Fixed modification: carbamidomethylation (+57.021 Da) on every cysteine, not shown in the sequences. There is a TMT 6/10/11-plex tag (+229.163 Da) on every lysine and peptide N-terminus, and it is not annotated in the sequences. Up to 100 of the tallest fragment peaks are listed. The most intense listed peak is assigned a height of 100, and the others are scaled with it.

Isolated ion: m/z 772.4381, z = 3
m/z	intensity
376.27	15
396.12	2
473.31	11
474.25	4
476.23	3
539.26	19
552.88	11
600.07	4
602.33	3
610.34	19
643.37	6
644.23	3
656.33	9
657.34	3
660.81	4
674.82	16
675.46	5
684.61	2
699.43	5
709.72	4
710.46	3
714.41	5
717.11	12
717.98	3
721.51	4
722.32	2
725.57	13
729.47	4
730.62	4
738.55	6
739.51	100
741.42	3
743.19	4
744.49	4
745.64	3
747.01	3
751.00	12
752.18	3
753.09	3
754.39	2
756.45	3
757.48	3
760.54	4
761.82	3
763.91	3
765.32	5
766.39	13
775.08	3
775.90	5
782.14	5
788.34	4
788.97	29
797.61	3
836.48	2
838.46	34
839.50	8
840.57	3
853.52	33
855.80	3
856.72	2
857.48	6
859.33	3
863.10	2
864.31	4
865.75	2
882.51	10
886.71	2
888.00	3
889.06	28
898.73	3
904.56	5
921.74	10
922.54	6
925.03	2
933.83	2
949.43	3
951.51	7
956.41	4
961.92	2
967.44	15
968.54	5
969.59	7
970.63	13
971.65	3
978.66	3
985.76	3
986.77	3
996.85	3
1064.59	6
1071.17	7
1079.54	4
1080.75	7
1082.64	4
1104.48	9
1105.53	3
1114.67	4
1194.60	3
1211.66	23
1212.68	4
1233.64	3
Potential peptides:
  LQGQLLSIEHEVEAYK [99%]
Elemental formula: C99[13C]8H173N23[15N]2O31 | Precursor mass error: -0.6 ppm | Share of listed intensity explained: 61% | Backbone bonds with an ion: 11 of 15 | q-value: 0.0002 | Protein match: Dynamin-3 (DNM3, Q9UQ16) | Protein positions: 300-315 | Species: Homo sapiens
Identified fragments:
376.27	y1
539.26	y2
552.88	y7++
610.34	y3
656.33	b4
657.34	b4 isotope
674.82	b10++
717.11	y10++
739.51	b11++ or y4
766.39	p-H2O+++
788.97	b12++
838.46	y5
839.50	y5 isotope
853.52	b13++
882.51	b6
889.06	b14++
949.43	y6-H2O
951.51	b7-H2O
967.44	y6
968.54	y6 isotope
969.59	b7
970.63	b15++
1082.64	b8
1104.48	y7
1105.53	y7 isotope
1211.66	b9
1212.68	b9 isotope
1233.64	y8

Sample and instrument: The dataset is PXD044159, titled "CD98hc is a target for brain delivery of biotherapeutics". Sample origin: Homo sapiens. Protein digestion was performed with trypsin. Instrument = Orbitrap Fusion; fragmentation = CID. Fragment m/z values are accurate only to about 0.5.